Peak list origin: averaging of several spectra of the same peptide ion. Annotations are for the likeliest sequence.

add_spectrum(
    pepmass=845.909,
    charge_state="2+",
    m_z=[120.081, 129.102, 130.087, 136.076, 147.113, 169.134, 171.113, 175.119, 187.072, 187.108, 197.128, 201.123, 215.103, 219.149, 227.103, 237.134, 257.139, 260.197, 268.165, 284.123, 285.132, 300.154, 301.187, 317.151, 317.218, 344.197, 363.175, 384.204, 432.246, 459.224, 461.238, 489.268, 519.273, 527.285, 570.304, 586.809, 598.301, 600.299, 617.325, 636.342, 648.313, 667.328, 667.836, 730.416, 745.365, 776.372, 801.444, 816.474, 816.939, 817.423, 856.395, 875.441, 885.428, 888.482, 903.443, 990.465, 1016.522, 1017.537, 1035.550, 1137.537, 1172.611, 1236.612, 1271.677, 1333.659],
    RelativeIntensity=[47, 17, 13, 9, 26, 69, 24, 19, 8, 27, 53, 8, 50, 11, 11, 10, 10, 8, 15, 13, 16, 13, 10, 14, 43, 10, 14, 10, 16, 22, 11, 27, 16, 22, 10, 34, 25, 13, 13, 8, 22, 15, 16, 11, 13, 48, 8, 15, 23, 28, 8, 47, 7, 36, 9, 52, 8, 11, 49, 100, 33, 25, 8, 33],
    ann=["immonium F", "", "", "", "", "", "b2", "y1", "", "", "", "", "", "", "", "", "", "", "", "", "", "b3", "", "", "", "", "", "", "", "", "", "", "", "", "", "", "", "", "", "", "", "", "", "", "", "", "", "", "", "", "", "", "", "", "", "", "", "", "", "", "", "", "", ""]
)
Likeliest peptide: LGEPVFDVQ(deam)EC(cam)QIR (less likely) or LGEPVFDVQEC(cam)Q(deam)IR (less likely)
Too few site-determining ions to place the modification firmly.

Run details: Material from Escherichia coli was analysed. Fragment ions were generated by HCD.